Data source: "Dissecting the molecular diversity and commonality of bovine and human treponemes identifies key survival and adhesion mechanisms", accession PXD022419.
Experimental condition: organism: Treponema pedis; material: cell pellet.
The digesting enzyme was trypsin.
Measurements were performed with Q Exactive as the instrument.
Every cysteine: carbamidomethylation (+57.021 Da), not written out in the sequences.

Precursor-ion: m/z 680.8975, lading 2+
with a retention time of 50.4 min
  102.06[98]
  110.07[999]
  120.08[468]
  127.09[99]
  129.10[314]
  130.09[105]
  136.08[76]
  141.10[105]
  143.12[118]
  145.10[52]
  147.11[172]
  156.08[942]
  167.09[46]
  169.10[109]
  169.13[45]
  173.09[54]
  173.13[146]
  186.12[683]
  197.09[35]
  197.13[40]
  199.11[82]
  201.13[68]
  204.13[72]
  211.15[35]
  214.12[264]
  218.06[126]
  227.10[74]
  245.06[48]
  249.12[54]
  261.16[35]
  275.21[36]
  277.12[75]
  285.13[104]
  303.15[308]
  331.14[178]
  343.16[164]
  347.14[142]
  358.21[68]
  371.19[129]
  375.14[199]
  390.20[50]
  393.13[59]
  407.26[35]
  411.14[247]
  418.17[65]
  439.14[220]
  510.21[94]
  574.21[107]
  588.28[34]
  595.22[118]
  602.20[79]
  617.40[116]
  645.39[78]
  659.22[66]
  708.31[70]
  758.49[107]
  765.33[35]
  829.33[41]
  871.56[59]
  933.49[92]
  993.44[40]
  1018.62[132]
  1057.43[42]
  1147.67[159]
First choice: NVEFILEQLKK
Assignment confidence: near certain
Modified residues: none
Formula: C63H105N15O18
Monoisotopic mass: 1359.7762 Da
Precursor error: +3.1 ppm
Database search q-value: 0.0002
Source protein: TldD/PmbA (TPE_2188, S5ZPV5)
Position in protein: 9-19
Precursor neutral mass: 1359.780 Da
Fragment annotation:
imm(E) 102.06
imm(F) 120.08
y1-H2O 129.10
y1-NH3 130.09
y1 147.11
a2 186.12
b2-NH3 197.09
b2 214.12
y2 275.21
b3 343.16
internal LEQ 371.19
internal EFI 390.20
y5 645.39
y6 758.49
y7 871.56
y8 1018.62
y9 1147.67